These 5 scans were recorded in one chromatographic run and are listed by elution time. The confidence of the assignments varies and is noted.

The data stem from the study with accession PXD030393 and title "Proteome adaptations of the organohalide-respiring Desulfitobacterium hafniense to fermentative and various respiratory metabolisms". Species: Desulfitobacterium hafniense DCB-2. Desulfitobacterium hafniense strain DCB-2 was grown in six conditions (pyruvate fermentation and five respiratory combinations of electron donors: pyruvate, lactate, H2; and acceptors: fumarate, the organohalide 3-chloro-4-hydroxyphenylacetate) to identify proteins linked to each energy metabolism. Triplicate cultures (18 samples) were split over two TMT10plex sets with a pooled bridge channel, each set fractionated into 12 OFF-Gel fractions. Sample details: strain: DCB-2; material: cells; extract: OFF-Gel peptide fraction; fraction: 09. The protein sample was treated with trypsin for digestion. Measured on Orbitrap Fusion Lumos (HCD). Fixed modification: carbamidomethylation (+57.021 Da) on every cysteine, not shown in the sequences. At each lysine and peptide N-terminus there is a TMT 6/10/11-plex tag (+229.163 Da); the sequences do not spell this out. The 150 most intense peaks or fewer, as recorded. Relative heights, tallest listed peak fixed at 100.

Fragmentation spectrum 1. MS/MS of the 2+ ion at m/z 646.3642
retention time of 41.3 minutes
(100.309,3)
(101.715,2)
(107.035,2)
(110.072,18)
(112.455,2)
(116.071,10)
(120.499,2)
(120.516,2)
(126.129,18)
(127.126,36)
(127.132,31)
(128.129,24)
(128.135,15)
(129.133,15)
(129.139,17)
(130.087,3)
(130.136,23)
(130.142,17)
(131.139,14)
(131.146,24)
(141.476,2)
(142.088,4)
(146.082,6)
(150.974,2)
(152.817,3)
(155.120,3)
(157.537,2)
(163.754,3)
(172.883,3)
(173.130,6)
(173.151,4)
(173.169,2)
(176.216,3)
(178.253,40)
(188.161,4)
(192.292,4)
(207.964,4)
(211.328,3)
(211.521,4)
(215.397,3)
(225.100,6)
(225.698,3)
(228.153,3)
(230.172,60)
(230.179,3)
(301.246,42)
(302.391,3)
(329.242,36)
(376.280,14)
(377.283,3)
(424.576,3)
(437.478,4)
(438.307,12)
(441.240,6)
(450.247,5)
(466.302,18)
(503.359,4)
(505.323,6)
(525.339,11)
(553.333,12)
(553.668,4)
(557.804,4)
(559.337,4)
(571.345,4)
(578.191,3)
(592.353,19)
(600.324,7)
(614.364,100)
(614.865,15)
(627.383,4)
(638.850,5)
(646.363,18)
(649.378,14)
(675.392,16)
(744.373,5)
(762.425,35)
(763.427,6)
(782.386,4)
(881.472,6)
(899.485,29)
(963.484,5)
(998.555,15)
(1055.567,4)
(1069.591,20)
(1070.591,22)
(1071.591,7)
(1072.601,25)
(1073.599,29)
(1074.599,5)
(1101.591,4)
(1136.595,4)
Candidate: VHSM[Oxidation]SEK
Confidence: 99%
Peak labels:
mz,ion
110.072,H immonium
126.129,reporter
127.126,reporter
127.132,reporter
128.129,reporter
128.135,reporter
129.133,reporter
129.139,reporter
130.136,reporter
130.142,reporter
131.139,reporter
131.146,reporter
230.172,intact tag
301.246,a(1)+
329.242,b(1)+
376.280,y(1)+
377.283,y(1)+ 13C
438.307,a(2)+
466.302,b(2)+
505.323,y(2)+
525.339,a(3)+
553.333,b(3)+
592.353,y(3)+
614.364,parent-CH4SO++
614.865,parent-CH4SO++ 13C
646.363,parent++
675.392,y(4)-CH4SO+
762.425,y(5)-CH4SO+
763.427,y(5)-CH4SO+ 13C
899.485,y(6)-CH4SO+
963.484,y(6)+

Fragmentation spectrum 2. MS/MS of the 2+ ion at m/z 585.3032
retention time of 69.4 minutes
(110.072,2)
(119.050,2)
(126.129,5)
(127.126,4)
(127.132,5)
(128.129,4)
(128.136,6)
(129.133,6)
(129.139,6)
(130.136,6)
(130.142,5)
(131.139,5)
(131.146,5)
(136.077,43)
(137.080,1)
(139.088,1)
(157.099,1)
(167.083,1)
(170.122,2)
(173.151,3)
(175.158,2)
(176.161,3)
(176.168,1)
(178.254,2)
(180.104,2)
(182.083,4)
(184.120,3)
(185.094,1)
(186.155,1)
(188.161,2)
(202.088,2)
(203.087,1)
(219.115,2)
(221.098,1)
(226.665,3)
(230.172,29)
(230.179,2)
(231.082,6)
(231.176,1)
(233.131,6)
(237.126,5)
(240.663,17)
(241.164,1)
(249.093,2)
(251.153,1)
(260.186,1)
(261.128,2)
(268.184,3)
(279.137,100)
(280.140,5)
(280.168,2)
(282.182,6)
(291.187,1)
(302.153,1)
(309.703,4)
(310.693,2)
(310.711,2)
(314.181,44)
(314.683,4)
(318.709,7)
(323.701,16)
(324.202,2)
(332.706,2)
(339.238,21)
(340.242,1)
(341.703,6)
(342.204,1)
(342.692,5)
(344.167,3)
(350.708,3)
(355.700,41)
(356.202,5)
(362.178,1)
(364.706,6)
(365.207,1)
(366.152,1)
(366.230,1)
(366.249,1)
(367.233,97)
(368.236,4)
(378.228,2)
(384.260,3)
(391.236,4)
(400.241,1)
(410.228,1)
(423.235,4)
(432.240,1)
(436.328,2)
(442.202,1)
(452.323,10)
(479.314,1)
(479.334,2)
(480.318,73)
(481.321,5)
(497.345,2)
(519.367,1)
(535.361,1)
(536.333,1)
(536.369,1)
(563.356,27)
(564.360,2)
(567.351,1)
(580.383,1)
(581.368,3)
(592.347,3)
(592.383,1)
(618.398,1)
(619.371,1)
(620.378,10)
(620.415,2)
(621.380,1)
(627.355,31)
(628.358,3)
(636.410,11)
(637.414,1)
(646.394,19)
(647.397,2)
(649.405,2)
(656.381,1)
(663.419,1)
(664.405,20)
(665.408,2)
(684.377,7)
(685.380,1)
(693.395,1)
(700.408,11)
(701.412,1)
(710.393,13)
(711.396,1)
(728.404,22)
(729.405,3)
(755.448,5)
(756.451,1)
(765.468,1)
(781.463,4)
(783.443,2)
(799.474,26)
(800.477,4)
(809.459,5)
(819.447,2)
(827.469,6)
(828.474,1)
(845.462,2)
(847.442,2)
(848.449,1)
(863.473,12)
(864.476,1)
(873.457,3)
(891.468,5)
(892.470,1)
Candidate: HLM[Oxidation]TYPY
Confidence: 99%
Peak labels:
mz,ion
110.072,H immonium
126.129,reporter
127.126,reporter
127.132,reporter
128.129,reporter
128.136,reporter
129.133,reporter
129.139,reporter
130.136,reporter
130.142,reporter
131.139,reporter
131.146,reporter
136.077,Y immonium
137.080,Y immonium 13C
182.083,y(1)+
221.098,internal M[Oxidation]T-CO
230.172,intact tag
231.082,internal M[Oxidation]T-H2O
231.176,intact tag 13C
249.093,internal M[Oxidation]T
261.128,y(2)-H2O+
279.137,y(2)+
280.140,y(2)+ 13C
339.238,a(1)+
340.242,a(1)+ 13C
344.167,internal LM[Oxidation]T-H2O
355.700,b(4)-H2O++
356.202,b(4)-H2O++ 13C
362.178,internal LM[Oxidation]T
364.706,b(4)++
365.207,b(4)++ 13C
367.233,b(1)+
368.236,b(1)+ 13C
442.202,y(3)+
452.323,a(2)+
480.318,b(2)+
481.321,b(2)+ 13C
563.356,b(3)-CH4SO+
564.360,b(3)-CH4SO+ 13C
627.355,b(3)+
628.358,b(3)+ 13C
664.405,b(4)-CH4SO+
665.408,b(4)-CH4SO+ 13C
700.408,a(4)+
701.412,a(4)+ 13C
710.393,b(4)-H2O+
711.396,b(4)-H2O+ 13C
728.404,b(4)+
729.405,b(4)+ 13C
827.469,b(5)-CH4SO+
828.474,b(5)-CH4SO+ 13C
863.473,a(5)+
864.476,a(5)+ 13C
873.457,b(5)-H2O+
891.468,b(5)+
892.470,b(5)+ 13C

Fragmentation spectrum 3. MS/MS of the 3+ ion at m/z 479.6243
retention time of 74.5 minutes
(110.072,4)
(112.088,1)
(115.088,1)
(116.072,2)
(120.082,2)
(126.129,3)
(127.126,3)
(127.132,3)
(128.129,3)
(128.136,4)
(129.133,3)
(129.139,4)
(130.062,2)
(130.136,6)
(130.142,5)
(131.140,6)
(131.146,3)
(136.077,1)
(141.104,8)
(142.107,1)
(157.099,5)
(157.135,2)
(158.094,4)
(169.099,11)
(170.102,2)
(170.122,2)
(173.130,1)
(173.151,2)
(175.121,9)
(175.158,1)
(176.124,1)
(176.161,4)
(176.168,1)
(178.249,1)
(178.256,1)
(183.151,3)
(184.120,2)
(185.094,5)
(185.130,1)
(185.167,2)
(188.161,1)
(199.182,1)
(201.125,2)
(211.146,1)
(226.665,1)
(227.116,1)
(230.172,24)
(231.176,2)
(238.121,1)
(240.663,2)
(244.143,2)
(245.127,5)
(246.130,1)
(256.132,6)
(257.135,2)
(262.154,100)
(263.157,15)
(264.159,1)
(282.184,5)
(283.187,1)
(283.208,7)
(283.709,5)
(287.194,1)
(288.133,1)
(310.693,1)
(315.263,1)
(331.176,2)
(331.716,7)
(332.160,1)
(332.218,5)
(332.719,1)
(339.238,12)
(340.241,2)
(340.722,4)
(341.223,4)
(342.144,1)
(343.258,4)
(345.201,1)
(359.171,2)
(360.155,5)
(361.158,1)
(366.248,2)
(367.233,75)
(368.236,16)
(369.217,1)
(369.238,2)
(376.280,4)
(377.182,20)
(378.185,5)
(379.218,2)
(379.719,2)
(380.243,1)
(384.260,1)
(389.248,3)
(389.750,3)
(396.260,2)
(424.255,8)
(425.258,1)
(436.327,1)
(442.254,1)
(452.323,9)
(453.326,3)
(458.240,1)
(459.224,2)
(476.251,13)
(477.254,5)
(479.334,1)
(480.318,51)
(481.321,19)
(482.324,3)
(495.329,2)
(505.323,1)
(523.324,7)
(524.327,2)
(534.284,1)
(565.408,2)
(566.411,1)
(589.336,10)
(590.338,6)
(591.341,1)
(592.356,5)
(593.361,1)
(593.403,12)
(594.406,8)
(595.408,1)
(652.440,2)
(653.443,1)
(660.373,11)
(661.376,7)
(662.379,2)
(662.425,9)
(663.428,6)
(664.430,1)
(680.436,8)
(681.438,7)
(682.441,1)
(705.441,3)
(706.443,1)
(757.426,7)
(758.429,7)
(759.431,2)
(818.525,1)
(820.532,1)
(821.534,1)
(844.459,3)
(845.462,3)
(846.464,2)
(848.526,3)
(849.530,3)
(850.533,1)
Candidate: HLISPALVN[Deamidated]SR
Confidence: 99%
Peak labels:
mz,ion
110.072,H immonium
112.088,R-NH3 immonium
126.129,reporter
127.126,reporter
127.132,reporter
128.129,reporter
128.136,reporter
129.133,reporter
129.139,reporter
130.136,reporter
130.142,reporter
131.140,reporter
131.146,reporter
141.104,internal PA-CO
142.107,internal PA-CO 13C
157.099,internal SP-CO
157.135,internal AL-CO
158.094,y(1)-NH3+
169.099,internal PA
170.102,internal PA 13C
173.130,internal IS-CO
175.121,y(1)+
176.124,y(1)+ 13C
184.120,b(1)++
185.094,internal SP
185.130,internal AL
201.125,internal IS
230.172,intact tag
231.176,intact tag 13C
238.121,internal SPA-H2O
240.663,b(2)++
244.143,y(2)-H2O+
245.127,y(2)-NH3+
246.130,y(2)-NH3+ 13C
256.132,internal SPA
257.135,internal SPA 13C
262.154,y(2)+
263.157,y(2)+ 13C
264.159,y(2)+ 13C2
282.184,internal PAL
283.187,internal PAL 13C
331.716,b(4)-H2O++
332.218,b(4)-H2O++ 13C
332.719,b(4)-H2O++ 13C2
339.238,a(1)+
340.241,a(1)+ 13C
340.722,b(4)++
359.171,y(3)-H2O+
360.155,y(3)-NH3+
361.158,y(3)-NH3+ 13C
367.233,b(1)+
368.236,b(1)+ 13C
369.217,internal ISPA
369.238,b(1)+ 13C2
377.182,y(3)+
378.185,y(3)+ 13C
379.218,y(7)++
379.719,y(7)++ 13C
380.243,b(5)-H2O++
389.248,b(5)++
389.750,b(5)++ 13C
452.323,a(2)+
453.326,a(2)+ 13C
458.240,y(4)-H2O+
459.224,y(4)-NH3+
476.251,y(4)+
477.254,y(4)+ 13C
565.408,a(3)+
566.411,a(3)+ 13C
589.336,y(5)+
590.338,y(5)+ 13C
591.341,y(5)+ 13C2
593.403,b(3)+
594.406,b(3)+ 13C
595.408,b(3)+ 13C2
652.440,a(4)+
653.443,a(4)+ 13C
660.373,y(6)+
661.376,y(6)+ 13C
662.379,y(6)+ 13C2
662.425,b(4)-H2O+
663.428,b(4)-H2O+ 13C
664.430,b(4)-H2O+ 13C2
680.436,b(4)+
681.438,b(4)+ 13C
682.441,b(4)+ 13C2
757.426,y(7)+
758.429,y(7)+ 13C
759.431,y(7)+ 13C2
820.532,a(6)+
821.534,a(6)+ 13C
844.459,y(8)+
845.462,y(8)+ 13C
846.464,y(8)+ 13C2
848.526,b(6)+
849.530,b(6)+ 13C
850.533,b(6)+ 13C2

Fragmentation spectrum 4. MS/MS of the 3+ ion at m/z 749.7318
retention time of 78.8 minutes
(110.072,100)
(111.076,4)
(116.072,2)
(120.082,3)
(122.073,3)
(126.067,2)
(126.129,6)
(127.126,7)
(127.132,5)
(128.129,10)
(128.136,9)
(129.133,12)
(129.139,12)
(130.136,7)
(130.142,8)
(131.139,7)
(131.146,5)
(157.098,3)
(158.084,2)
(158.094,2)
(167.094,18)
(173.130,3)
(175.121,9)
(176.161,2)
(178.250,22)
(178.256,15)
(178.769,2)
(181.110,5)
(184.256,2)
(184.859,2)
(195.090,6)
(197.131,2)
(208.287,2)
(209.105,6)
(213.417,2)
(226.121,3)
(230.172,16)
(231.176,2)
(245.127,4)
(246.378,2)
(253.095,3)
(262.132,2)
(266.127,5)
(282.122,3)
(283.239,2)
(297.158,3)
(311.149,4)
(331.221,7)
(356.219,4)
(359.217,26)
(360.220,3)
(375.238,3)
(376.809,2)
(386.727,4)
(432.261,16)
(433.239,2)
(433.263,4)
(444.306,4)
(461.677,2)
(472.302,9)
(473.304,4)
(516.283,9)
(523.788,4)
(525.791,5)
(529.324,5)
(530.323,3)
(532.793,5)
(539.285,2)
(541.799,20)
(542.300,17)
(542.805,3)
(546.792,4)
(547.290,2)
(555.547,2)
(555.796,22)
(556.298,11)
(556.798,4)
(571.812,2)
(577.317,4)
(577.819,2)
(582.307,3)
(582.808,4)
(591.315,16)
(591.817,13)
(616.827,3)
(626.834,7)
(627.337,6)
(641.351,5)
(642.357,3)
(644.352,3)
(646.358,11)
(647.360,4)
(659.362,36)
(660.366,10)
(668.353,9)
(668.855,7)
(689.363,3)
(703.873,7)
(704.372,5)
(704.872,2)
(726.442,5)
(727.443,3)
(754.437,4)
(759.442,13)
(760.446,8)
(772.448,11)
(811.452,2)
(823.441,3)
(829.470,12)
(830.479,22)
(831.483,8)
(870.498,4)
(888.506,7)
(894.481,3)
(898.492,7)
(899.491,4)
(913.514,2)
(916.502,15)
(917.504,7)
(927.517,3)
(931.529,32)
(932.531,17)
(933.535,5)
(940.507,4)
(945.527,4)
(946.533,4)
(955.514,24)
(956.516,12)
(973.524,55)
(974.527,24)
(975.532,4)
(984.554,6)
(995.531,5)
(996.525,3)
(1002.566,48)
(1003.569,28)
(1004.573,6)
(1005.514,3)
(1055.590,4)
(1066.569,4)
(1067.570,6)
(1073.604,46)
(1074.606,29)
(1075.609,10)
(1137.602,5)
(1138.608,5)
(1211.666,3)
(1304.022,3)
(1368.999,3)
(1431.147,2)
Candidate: unknown

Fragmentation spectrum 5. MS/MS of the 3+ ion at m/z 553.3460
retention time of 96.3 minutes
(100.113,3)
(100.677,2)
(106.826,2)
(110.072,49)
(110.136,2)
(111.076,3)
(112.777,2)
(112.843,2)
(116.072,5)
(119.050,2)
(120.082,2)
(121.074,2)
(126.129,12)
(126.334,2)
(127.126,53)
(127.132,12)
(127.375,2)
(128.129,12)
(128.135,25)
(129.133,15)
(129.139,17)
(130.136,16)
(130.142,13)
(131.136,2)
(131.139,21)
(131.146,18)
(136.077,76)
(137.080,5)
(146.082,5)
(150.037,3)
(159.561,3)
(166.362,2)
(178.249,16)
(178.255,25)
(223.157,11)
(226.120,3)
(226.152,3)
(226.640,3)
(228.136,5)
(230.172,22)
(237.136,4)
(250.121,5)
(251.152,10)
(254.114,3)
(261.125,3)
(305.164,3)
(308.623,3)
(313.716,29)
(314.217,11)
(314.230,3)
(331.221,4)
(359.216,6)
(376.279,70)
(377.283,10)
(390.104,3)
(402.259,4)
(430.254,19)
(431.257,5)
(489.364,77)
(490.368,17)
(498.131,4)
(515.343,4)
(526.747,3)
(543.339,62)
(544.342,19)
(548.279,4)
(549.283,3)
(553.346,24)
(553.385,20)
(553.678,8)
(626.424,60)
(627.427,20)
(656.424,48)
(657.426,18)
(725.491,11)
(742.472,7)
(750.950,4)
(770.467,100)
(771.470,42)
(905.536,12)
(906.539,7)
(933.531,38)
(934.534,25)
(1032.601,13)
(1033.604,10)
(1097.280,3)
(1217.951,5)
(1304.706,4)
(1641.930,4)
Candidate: Q[Deamidated]ALLNYVHLK
Confidence: 99%
Peak labels:
mz,ion
110.072,H immonium
111.076,H immonium 13C
126.129,reporter
127.126,reporter
127.132,reporter
128.129,reporter
128.135,reporter
129.133,reporter
129.139,reporter
130.136,reporter
130.142,reporter
131.136,reporter
131.139,reporter
131.146,reporter
136.077,Y immonium
137.080,Y immonium 13C
223.157,internal HL-CO
228.136,internal LN
230.172,intact tag
237.136,internal VH
251.152,internal HL
313.716,y(3)++
314.217,y(3)++ 13C
331.221,a(1)+
359.216,b(1)+
376.279,y(1)+
377.283,y(1)+ 13C
402.259,a(2)+
430.254,b(2)+
431.257,b(2)+ 13C
489.364,y(2)+
490.368,y(2)+ 13C
515.343,a(3)+
543.339,b(3)+
544.342,b(3)+ 13C
553.346,parent+++
553.678,parent+++ 13C
626.424,y(3)+
627.427,y(3)+ 13C
656.424,b(4)+
657.426,b(4)+ 13C
725.491,y(4)+
742.472,a(5)+
770.467,b(5)+
771.470,b(5)+ 13C
905.536,a(6)+
906.539,a(6)+ 13C
933.531,b(6)+
934.534,b(6)+ 13C
1032.601,b(7)+
1033.604,b(7)+ 13C